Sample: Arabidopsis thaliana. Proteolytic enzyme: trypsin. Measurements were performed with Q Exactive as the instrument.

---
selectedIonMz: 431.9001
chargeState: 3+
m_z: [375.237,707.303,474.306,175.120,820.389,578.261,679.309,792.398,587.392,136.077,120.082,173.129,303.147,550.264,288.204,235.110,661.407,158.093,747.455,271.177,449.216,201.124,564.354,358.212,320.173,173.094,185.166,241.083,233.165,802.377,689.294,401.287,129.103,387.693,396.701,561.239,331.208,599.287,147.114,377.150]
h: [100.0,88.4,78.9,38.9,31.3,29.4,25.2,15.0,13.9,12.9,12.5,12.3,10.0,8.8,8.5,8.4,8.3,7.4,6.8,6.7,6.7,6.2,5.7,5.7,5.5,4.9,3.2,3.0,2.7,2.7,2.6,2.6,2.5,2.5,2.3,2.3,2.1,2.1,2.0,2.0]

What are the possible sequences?
YREEELVSLR
How sure: 0.99

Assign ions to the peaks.
175.120: y1, 288.204: y2, 375.237: y3, 474.306: y4, 587.392: y5, 320.173: b2, 449.216: b3, 578.261: b4, 707.303: b5, 820.389: b6, 158.093: y1-17, 271.177: y2-17, 358.212: y3-17, 303.147: b2-17, 561.239: b4-17, 689.294: b5-18, 802.377: b6-18, 550.264: a4, 679.309: a5, 792.398: a6, 173.129: internal SL-28, 201.124: internal SL, 136.077: immonium Y